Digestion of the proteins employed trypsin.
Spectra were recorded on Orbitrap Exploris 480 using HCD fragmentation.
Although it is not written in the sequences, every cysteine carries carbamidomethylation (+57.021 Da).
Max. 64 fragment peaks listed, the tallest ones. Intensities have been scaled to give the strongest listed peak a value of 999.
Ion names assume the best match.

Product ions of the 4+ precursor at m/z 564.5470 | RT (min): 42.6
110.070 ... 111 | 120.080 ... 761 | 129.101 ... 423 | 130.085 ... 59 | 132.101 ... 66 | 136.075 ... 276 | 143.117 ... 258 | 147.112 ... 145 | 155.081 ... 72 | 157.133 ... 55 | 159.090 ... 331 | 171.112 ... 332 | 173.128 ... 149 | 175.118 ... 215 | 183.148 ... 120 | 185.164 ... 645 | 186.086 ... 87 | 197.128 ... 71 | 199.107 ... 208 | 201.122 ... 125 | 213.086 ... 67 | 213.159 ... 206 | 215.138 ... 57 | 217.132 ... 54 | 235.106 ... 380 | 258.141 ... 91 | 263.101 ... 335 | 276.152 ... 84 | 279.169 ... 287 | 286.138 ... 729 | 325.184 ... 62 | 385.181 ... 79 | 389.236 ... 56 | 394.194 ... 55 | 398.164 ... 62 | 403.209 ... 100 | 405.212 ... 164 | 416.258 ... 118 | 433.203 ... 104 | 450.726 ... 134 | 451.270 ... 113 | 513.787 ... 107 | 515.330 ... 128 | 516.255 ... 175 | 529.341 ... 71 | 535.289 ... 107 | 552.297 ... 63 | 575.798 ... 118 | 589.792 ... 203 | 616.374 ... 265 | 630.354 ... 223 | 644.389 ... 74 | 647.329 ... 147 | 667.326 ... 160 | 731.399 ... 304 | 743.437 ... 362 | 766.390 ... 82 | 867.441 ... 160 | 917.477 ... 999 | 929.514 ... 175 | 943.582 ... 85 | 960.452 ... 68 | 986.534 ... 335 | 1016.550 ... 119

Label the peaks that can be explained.
120.080 (immonium F), 129.101 (y1-H2O), 130.085 (y1-NH3), 136.075 (immonium Y), 147.112 (y1), 258.141 (b2), 276.152 (y2), 389.236 (y3), 516.255 (b9++), 552.297 (y4), 589.792 (b10++), 667.326 (y5), 766.390 (y6), 867.441 (y7)

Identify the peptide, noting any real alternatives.
1. KETKPGQDFFPLTVDYIEK: 99%
Further peaks fit a co-eluting peptide: IVWDSLGALR (2+, m/z 565.32): 175.118 (y1), 213.159 (b2), 416.258 (y4), 529.341 (y5), 616.374 (y6), 731.399 (y7), 917.477 (y8)